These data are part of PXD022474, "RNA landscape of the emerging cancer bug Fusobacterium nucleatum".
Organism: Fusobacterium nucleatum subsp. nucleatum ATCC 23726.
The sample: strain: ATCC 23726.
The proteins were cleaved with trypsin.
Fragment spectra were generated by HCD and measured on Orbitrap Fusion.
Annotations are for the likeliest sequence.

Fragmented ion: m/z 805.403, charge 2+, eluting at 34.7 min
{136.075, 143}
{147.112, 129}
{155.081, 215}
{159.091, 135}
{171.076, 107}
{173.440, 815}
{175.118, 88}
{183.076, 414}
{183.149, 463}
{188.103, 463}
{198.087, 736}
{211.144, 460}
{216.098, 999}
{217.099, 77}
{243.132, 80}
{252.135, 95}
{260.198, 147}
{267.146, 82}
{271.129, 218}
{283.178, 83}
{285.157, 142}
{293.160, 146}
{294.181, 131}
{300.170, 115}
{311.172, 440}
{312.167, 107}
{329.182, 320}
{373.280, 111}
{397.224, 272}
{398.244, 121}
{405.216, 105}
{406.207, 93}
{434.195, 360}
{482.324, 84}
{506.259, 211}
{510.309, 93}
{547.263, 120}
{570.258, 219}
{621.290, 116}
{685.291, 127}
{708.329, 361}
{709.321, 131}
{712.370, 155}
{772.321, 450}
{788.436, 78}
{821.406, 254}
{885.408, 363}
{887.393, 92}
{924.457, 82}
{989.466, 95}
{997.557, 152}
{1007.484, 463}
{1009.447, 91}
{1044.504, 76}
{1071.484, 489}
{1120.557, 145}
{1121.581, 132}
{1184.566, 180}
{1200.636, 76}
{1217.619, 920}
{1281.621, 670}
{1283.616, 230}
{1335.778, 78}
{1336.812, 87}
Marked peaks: {"147.112": "y1+ +K", "294.181": "y2+ +F", "570.258": "y4+ +M(ox)E", "685.291": "y5+ +D", "772.321": "y6+ +S", "885.408": "y7+ +L", "1071.484": "y8+ +W", "1184.566": "y9+ +L", "1281.621": "y10+ +P", "216.098": "b2+ +NT", "329.182": "b3+ +L", "405.216": "y3-H2O+", "506.259": "y4-CH4SO+", "621.290": "y5-CH4SO+", "821.406": "y7-CH4SO+", "434.195": "y7-H2O++", "1007.484": "y8-CH4SO+", "1217.619": "y10-CH4SO+", "198.087": "b2-H2O+", "311.172": "b3-H2O+", "188.103": "a2+", "183.149": "int(LP-CO)", "211.144": "int(LP)", "300.170": "int(LW)", "397.224": "int(PLW)", "510.309": "int(LPLW)", "712.370": "int(PLWLSD)", "159.091": "imm. W"}
Putative peptide: NTLPLWLSDM(ox)EFK (confidence 99%)
Modified residues: oxidation on M10; Molecular formula: C74H112N16O22S; Calculated mass: 1608.7858 Da; Organism: Fusobacterium nucleatum; Residues whose order the peaks leave open: N1-T2, M10-E11